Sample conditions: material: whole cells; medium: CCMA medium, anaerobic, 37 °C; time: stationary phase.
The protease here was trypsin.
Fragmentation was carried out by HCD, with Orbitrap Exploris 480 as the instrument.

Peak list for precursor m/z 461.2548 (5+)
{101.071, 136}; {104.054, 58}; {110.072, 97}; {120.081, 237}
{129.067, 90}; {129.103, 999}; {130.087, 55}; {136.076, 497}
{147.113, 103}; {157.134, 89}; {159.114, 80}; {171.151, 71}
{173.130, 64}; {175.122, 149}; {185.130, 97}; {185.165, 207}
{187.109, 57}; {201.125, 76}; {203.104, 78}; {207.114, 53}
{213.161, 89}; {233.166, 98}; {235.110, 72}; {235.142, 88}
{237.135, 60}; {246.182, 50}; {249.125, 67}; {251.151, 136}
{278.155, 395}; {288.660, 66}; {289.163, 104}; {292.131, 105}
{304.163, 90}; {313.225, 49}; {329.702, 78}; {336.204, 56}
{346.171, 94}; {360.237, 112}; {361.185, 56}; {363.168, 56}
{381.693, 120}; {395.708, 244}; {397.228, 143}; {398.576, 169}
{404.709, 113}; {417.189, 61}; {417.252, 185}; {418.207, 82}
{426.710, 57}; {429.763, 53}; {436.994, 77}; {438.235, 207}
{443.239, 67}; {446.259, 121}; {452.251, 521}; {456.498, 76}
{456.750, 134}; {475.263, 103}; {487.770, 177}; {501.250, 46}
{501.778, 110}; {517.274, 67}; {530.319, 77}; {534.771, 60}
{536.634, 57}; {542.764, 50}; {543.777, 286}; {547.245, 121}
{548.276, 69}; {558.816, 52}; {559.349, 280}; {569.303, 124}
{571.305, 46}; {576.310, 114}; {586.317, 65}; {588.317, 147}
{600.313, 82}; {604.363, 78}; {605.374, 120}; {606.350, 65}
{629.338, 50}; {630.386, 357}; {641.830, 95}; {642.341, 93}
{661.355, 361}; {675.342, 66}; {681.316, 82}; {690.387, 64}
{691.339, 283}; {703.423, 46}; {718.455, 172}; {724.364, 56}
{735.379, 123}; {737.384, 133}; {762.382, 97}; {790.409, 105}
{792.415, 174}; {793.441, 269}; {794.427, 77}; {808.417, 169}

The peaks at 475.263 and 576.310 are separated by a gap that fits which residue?
A residue mass of 101.048, that of threonine (T), matches the observed gap of 101.047.

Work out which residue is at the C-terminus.
Arginine, written R.

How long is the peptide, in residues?
Length: 22 residues.

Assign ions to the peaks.
175.12 is y1 +R; 360.24 is y3 +KG; 475.26 is y4 +D; 576.31 is y5 +T; 288.66 is y5++; 691.34 is y6 +D; 346.17 is y6++; 790.41 is y7 +V; 395.71 is y7++; 452.25 is y8++ +L; 336.20 is b3 +VVH; 543.78 is b11++; 600.31 is b12++ +L; 443.24 is y8-H2O++; 534.77 is b11-H2O++; 641.83 is b13-H2O++; 171.15 is a2; 110.07 is Imm-H

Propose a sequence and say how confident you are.
1. VVHTPAHTEGGLTVLVDTDKGR [90%]

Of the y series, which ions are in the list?
y1, y3, y4, y5, y6, y7 and y8.

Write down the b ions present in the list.
b3, b11 and b12.

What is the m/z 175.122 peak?
The peak at m/z 175.122 comes from y1, that is, the last residue (R), charge 1+.